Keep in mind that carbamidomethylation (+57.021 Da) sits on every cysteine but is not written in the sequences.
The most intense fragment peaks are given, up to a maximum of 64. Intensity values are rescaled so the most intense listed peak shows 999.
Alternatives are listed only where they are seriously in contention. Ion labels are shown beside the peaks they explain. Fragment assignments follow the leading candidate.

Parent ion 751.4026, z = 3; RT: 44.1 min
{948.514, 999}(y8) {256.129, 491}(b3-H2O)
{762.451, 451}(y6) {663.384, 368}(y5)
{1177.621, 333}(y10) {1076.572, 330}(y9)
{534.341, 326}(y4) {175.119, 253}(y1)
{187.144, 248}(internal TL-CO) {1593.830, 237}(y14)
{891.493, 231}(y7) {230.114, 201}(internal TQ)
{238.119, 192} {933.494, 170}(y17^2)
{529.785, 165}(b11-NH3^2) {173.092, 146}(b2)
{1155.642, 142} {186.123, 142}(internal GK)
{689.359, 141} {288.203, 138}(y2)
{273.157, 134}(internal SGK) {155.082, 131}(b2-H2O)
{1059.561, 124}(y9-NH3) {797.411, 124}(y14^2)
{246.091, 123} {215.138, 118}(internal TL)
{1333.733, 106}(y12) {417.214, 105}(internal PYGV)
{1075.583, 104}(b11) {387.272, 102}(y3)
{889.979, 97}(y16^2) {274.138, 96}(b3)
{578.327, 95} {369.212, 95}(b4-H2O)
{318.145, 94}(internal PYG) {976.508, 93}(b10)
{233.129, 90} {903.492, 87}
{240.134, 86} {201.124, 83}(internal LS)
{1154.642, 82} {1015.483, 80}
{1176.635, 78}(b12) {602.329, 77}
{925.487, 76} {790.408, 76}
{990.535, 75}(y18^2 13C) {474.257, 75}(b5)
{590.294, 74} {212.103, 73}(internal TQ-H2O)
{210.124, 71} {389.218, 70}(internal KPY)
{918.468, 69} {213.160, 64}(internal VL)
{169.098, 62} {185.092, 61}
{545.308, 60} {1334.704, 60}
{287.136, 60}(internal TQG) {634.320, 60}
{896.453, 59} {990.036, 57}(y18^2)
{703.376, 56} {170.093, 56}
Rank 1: ATTLSGKPYGVTQGEVEFVLR
Match probability: 99%
Formula: C101H162N26O32
Monoisotopic mass: 2251.1848 Da
Explained intensity: 78%
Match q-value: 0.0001
Protein: Alpha-2-macroglobulin (MXAN_0585, Q1DES0)
Residues: 578-598
Species: Myxococcus xanthus
Precursor neutral mass: 2251.186 Da
Order not fixed by the main ion series: A1-T2, G6-K7, P8-Y9

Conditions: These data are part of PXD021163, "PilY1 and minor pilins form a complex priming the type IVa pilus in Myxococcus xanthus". The material is from Myxococcus xanthus DK 1622. The sample: strain: DK1622 derivative. Protease: trypsin. Data were collected on Q Exactive.